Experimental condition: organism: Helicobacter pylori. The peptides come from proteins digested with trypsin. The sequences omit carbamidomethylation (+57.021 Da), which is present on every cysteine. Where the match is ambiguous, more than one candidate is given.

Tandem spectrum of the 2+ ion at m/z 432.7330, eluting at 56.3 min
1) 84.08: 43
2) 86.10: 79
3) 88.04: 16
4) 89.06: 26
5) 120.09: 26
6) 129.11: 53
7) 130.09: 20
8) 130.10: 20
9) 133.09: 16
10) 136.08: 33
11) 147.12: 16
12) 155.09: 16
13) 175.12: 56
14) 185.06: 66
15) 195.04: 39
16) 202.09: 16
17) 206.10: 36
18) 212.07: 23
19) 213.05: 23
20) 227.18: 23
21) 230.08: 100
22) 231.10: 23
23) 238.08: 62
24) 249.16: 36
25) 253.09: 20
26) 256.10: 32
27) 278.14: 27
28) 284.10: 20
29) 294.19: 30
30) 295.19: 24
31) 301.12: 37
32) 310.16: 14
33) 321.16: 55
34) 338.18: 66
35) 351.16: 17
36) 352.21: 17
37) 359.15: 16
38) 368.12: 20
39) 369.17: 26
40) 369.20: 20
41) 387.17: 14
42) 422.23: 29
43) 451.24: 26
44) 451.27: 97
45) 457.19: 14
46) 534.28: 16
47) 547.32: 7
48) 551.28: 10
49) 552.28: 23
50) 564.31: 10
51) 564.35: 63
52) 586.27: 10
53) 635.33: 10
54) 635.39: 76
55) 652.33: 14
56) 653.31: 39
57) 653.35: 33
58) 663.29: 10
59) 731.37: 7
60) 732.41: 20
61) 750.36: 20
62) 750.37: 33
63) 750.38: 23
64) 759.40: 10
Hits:
1. DNALIYR - 99%
Mods: none | Molecular formula: C38H61N11O12 | Monoisotopic mass: 863.4501 Da | Precursor error: +1.5 ppm | Explained intensity: 34% | Bonds covered: 5 of 6 | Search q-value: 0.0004 | Protein match: Phenylalanine--tRNA ligase beta subunit (pheT, P56145) | Organism: Helicobacter pylori | Measured neutral mass: 863.451 Da
Fragment ions:
y1 175.12
y2 338.18
y3 451.27
y4 564.35
y5 635.39
b2 230.08
b3 301.12
y2-NH3 321.16
y4-NH3 547.32
y6-NH3 732.41
b2-H2O 212.07
b2-NH3 213.05
a1 88.04
a2 202.09